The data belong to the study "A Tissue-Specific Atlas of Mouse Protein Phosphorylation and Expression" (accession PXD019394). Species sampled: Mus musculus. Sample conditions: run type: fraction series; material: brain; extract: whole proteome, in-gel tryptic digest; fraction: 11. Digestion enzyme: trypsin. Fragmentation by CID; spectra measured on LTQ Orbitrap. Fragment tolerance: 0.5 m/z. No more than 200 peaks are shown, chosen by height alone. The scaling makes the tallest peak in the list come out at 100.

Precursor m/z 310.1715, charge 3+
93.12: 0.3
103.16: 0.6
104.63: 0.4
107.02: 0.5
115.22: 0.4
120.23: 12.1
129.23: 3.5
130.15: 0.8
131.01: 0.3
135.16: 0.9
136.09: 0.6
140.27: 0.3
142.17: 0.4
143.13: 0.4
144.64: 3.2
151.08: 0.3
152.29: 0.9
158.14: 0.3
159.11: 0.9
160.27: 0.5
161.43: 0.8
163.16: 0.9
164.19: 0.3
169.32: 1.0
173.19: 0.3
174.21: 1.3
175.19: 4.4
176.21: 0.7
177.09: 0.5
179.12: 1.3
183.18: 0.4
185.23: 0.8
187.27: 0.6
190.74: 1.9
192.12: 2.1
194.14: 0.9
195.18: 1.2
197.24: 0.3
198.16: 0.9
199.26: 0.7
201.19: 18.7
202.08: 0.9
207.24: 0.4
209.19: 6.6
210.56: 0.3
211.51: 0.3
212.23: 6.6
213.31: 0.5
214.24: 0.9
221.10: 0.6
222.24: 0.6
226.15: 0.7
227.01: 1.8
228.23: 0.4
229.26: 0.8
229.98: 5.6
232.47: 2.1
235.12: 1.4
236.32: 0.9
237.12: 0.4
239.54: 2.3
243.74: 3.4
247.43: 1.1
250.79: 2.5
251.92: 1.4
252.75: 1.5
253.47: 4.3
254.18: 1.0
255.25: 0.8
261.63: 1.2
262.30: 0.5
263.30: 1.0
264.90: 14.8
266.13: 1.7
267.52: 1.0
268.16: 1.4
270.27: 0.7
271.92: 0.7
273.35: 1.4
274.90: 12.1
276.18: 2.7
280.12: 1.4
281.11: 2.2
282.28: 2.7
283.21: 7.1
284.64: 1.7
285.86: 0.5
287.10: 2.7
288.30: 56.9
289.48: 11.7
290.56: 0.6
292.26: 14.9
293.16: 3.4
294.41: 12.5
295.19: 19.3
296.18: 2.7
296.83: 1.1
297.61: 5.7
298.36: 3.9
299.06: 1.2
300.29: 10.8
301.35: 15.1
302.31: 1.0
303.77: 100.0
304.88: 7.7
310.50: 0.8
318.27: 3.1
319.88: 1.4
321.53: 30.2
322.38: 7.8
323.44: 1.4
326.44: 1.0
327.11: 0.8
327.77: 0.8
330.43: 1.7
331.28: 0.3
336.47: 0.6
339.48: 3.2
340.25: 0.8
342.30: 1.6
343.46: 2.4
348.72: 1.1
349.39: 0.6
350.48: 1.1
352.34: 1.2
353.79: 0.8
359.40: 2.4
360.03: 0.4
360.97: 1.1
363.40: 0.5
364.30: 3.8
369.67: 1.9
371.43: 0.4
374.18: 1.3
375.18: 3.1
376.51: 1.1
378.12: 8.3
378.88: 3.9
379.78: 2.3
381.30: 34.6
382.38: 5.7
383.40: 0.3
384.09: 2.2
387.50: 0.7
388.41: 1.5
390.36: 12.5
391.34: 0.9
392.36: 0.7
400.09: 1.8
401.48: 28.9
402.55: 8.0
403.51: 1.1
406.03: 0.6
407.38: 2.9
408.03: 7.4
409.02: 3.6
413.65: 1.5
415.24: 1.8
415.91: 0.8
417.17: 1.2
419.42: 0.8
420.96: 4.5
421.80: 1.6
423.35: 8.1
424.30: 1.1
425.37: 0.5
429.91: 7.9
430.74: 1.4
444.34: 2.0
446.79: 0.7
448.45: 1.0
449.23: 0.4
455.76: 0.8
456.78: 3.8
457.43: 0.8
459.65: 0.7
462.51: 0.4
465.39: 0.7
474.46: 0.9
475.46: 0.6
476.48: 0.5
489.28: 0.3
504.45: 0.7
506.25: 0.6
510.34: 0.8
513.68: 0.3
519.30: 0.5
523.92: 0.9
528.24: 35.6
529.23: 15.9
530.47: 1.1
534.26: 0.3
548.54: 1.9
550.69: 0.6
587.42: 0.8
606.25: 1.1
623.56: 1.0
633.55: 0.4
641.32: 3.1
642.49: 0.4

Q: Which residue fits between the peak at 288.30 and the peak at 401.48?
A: Gap: 113.18 | Match: leucine or isoleucine (L/I) | Residue mass: 113.08

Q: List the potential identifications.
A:
1. HDGAFLIR - 90%

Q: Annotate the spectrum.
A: imm F = 120.23, y_1 = 175.19, y_3^2 = 201.19, b_5^2 = 264.90, y_4^2 = 274.90, y_2 = 288.30, b_3-H2O = 292.26, b_6^2 = 321.53, b_7^2 = 378.12, b_4 = 381.30, b_4 13C = 382.38, y_3 = 401.48, y_3 13C = 402.55, b_5 = 528.24, b_5 13C = 529.23, b_6 = 641.32, b_6 13C = 642.49

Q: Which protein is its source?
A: Growth factor receptor-bound protein 2 (Grb2, Q60631), residues 79 to 86.

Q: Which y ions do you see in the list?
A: y1, y2, y3 and y4.